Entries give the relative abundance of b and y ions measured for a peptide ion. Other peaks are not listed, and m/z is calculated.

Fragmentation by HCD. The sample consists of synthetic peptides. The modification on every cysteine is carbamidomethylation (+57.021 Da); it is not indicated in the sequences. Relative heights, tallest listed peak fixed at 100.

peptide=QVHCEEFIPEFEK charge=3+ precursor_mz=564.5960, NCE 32
147.11 : 12.4 = y1
228.13 : 3.7 = b2
276.16 : 7.5 = y2
325.16 : 26.7 = y5^2+
327.64 : 1.6 = b5^2+
365.19 : 6.2 = b3
381.71 : 1.0 = y6^2+
392.16 : 3.3 = b6^2+
423.22 : 27.9 = y3
465.69 : 4.8 = b7^2+
525.22 : 2.6 = b4
552.27 : 9.5 = y4
649.32 : 100.0 = y5
654.27 : 4.5 = b5
708.82 : 2.5 = b11^2+
732.83 : 0.6 = y11^2+
762.40 : 6.2 = y6
783.31 : 27.9 = b6
909.47 : 3.9 = y7
930.38 : 27.7 = b7
1043.46 : 2.0 = b8
1167.56 : 0.8 = y9
1464.65 : 0.2 = y11

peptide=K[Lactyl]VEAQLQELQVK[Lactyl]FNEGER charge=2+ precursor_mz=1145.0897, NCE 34
175.12 : 59.1 = y1
300.19 : 100.0 = b2
304.16 : 6.1 = y2
361.18 : 59.9 = y3
429.23 : 94.5 = b3
490.23 : 10.3 = y4
500.27 : 35.7 = b4
604.27 : 41.7 = y5
628.33 : 22.2 = b5
741.41 : 17.5 = b6
751.34 : 74.6 = y6
951.45 : 91.8 = y7
1050.52 : 66.7 = y8
1178.58 : 59.9 = y9
1291.66 : 55.5 = y10
1420.71 : 51.3 = y11
1548.77 : 41.2 = y12
1661.85 : 35.6 = y13
1860.95 : 10.0 = y15

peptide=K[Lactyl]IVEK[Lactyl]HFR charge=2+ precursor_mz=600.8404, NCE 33
175.12 : 9.2 = y1
314.21 : 15.2 = b2
322.19 : 8.7 = y2
330.18 : 1.2 = y4^2+
394.71 : 1.0 = y5^2+
413.28 : 4.5 = b3
444.24 : 7.4 = y6^2+
459.25 : 10.9 = y3
500.78 : 2.1 = y7^2+
542.32 : 2.0 = b4
659.36 : 15.5 = y4
742.43 : 0.5 = b5
788.40 : 33.9 = y5
879.49 : 1.4 = b6
887.47 : 100.0 = y6
1000.56 : 19.2 = y7
1026.56 : 0.8 = b7

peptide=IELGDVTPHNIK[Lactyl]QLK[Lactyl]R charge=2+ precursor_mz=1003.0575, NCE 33
175.12 : 16.0 = y1
243.13 : 24.4 = b2
356.22 : 2.6 = b3
375.24 : 4.8 = y2
413.24 : 1.4 = b4
488.32 : 3.8 = y3
528.27 : 5.8 = b5
590.84 : 18.2 = y8^2+
616.38 : 8.8 = y4
627.33 : 1.7 = b6
639.37 : 23.9 = y9^2+
689.89 : 3.5 = y10^2+
728.38 : 3.8 = b7
739.43 : 2.6 = y11^2+
796.94 : 3.2 = y12^2+
816.49 : 17.7 = y5
825.44 : 5.9 = b8
825.45 : 5.9 = y13^2+
881.99 : 7.7 = y14^2+
929.58 : 10.0 = y6
946.52 : 2.9 = y15^2+
962.49 : 1.7 = b9
1043.62 : 24.8 = y7
1076.54 : 1.9 = b10
1180.68 : 13.0 = y8
1189.62 : 3.8 = b11
1277.73 : 100.0 = y9
1378.78 : 24.2 = y10
1477.85 : 5.9 = y11
1592.88 : 3.6 = y12
1649.90 : 7.4 = y13
1762.98 : 3.4 = y14

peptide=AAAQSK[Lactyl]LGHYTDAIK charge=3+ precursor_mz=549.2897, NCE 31
143.08 : 100.0 = b2
147.11 : 45.2 = y1
214.12 : 14.3 = b3
260.20 : 12.3 = y2
331.23 : 18.6 = y3
342.18 : 2.9 = b4
400.22 : 1.6 = b8^2+
424.22 : 2.7 = y7^2+
429.21 : 1.0 = b5
446.26 : 5.8 = y4
452.73 : 16.5 = y8^2+
468.75 : 1.1 = b9^2+
509.27 : 8.6 = y9^2+
547.31 : 9.0 = y5
550.28 : 30.5 = b10^2+
609.33 : 17.2 = y10^2+
652.85 : 67.6 = y11^2+
710.37 : 15.6 = y6
716.88 : 10.6 = y12^2+
750.38 : 2.2 = b14^2+
752.39 : 29.0 = y13^2+
787.91 : 6.4 = y14^2+
847.43 : 11.3 = y7
904.45 : 28.4 = y8
1017.54 : 18.8 = y9
1217.65 : 2.4 = y10
1304.68 : 10.9 = y11
1315.63 : 1.9 = b12

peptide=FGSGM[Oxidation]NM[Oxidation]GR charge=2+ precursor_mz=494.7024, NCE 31
175.12 : 9.5 = y1
205.10 : 100.0 = b2
232.14 : 33.1 = y2
292.13 : 18.8 = b3
320.63 : 17.8 = y5^2+
349.14 : 29.8 = y6^2+
379.18 : 11.7 = y3
392.66 : 37.0 = y7^2+
421.17 : 12.7 = y8^2+
493.22 : 53.0 = y4
496.19 : 1.7 = b5
610.23 : 1.4 = b6
640.25 : 18.2 = y5
697.28 : 42.1 = y6
757.26 : 0.3 = b7
784.31 : 36.4 = y7
841.33 : 59.7 = y8

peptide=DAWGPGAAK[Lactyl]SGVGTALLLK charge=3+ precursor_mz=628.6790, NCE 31
147.11 : 100.0 = y1
187.07 : 45.5 = b2
187.14 : 3.4 = y3^2+
260.20 : 13.7 = y2
373.15 : 23.7 = b3
373.28 : 15.0 = y3
430.17 : 37.0 = b4
463.72 : 3.7 = b9^2+
486.36 : 5.8 = y4
557.40 : 11.9 = y5
579.86 : 3.6 = y11^2+
584.25 : 0.7 = b6
655.28 : 6.7 = b7
658.45 : 14.0 = y6
715.47 : 90.7 = y7
726.32 : 22.3 = b8
727.93 : 14.2 = y15^2+
814.54 : 17.6 = y8
871.56 : 31.0 = y9
926.44 : 1.0 = b9
958.59 : 42.2 = y10
1158.71 : 6.0 = y11
1229.75 : 15.3 = y12

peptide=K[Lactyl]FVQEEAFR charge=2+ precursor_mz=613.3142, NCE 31
175.12 : 29.8 = y1
322.19 : 9.0 = y2
326.16 : 1.6 = y5^2+
348.19 : 50.4 = b2
390.19 : 0.1 = y6^2+
393.22 : 18.3 = y3
439.72 : 1.1 = y7^2+
447.26 : 25.6 = b3
522.27 : 16.8 = y4
651.31 : 34.4 = y5
704.36 : 3.9 = b5
779.37 : 57.6 = y6
878.44 : 100.0 = y7
904.44 : 0.3 = b7
1025.51 : 30.1 = y8

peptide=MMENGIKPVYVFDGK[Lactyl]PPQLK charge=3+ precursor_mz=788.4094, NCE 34
147.11 : 10.7 = y1
260.20 : 4.1 = y2
263.09 : 4.9 = b2
388.26 : 3.5 = y3
392.13 : 3.1 = b3
485.31 : 13.4 = y4
563.20 : 2.3 = b5
582.36 : 100.0 = y5
676.28 : 4.2 = b6
705.35 : 2.5 = b12^2+
782.48 : 3.1 = y6
839.50 : 11.1 = y7
844.47 : 5.5 = y14^2+
954.53 : 12.6 = y8
1101.59 : 11.4 = y9
1163.56 : 6.2 = b10

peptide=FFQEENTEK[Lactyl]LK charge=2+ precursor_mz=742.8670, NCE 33
147.11 : 95.2 = y1
260.20 : 22.5 = y2
295.14 : 28.7 = b2
423.20 : 23.1 = b3
460.31 : 54.7 = y3
589.36 : 27.5 = y4
690.40 : 30.0 = y5
804.45 : 51.7 = y6
933.49 : 60.8 = y7
1062.53 : 100.0 = y8
1190.59 : 52.0 = y9
1337.66 : 9.6 = y10
1338.62 : 12.1 = b10

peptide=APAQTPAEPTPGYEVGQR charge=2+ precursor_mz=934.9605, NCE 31
169.10 : 29.9 = b2
175.12 : 8.5 = y1
240.13 : 12.2 = b3
303.18 : 0.6 = y2
360.20 : 10.6 = y3
368.19 : 31.2 = b4
459.27 : 14.2 = y4
469.24 : 43.8 = b5
503.75 : 2.6 = y9^2+
552.28 : 4.8 = y10^2+
566.29 : 5.0 = b6
588.31 : 9.9 = y5
616.80 : 5.3 = y11^2+
637.33 : 5.2 = b7
652.32 : 0.5 = y12^2+
700.84 : 18.4 = y13^2+
751.37 : 5.6 = y14^2+
751.37 : 5.6 = y6
766.37 : 16.4 = b8
808.39 : 1.5 = y7
863.43 : 0.7 = b9
899.44 : 1.3 = y17^2+
905.45 : 35.5 = y8
964.47 : 2.2 = b10
1006.50 : 5.3 = y9
1061.53 : 2.1 = b11
1103.55 : 77.4 = y10
1118.55 : 0.6 = b12
1232.59 : 9.6 = y11
1281.61 : 1.2 = b13
1303.63 : 6.1 = y12
1400.68 : 100.0 = y13
1410.65 : 0.6 = b14
1501.73 : 19.9 = y14
1509.72 : 1.4 = b15
1629.79 : 1.1 = y15
1700.82 : 2.0 = y16

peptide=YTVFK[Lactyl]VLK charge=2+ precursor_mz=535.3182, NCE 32
147.11 : 74.5 = y1
260.20 : 21.8 = y2
265.12 : 66.2 = b2
353.73 : 3.8 = y5^2+
356.19 : 4.3 = b5^2+
359.27 : 27.4 = y3
403.26 : 3.9 = y6^2+
511.26 : 6.2 = b4
559.38 : 32.7 = y4
706.45 : 98.0 = y5
805.52 : 100.0 = y6
906.57 : 63.4 = y7
923.52 : 1.6 = b7

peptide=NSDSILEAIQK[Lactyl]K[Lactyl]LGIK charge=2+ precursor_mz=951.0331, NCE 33
147.11 : 29.9 = y1
202.08 : 75.4 = b2
260.20 : 10.3 = y2
317.11 : 31.5 = b3
317.22 : 50.1 = y3
404.14 : 64.1 = b4
430.30 : 55.8 = y4
517.23 : 17.3 = b5
630.31 : 9.2 = b6
630.42 : 61.8 = y5
759.35 : 5.6 = b7
830.39 : 12.9 = b8
830.53 : 55.0 = y6
943.47 : 4.1 = b9
958.59 : 65.2 = y7
1071.68 : 66.9 = y8
1142.71 : 100.0 = y9
1271.65 : 11.5 = b11
1271.76 : 84.2 = y10
1384.84 : 94.7 = y11
1497.93 : 11.9 = y12
1584.96 : 8.5 = y13
1699.98 : 3.3 = y14

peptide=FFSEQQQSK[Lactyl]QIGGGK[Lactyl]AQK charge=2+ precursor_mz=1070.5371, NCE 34
147.11 : 19.5 = y1
275.17 : 16.1 = y2
295.14 : 30.5 = b2
346.21 : 32.3 = y3
603.35 : 23.8 = y5
639.28 : 14.5 = b5
660.37 : 28.6 = y6
717.39 : 100.0 = y7
830.47 : 57.9 = y8
958.53 : 18.5 = y9
1158.65 : 17.2 = y10
1245.68 : 33.6 = y11
1373.74 : 14.6 = y12